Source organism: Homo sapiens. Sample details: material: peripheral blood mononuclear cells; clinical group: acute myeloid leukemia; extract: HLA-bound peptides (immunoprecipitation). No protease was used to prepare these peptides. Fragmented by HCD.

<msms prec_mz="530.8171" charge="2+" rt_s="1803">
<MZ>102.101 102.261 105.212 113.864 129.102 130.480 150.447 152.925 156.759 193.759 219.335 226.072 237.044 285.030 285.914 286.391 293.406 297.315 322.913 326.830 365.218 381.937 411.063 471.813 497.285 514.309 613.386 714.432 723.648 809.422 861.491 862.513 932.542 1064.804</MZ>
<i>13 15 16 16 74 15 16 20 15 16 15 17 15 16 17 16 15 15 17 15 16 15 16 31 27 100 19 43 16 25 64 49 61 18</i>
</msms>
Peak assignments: y4 514.31, y5 613.39, y6 714.43, y7 861.49, y8 932.54, y4-NH3 497.29
Best hit: KAFTVPKNR, firm
PTMs: none
Molecular formula: C48H81N15O12
Theoretical neutral mass: 1059.6189 Da
Precursor error: +0.7 ppm
Explained intensity: 36%
Species: Homo sapiens
Precursor neutral mass: 1059.620 Da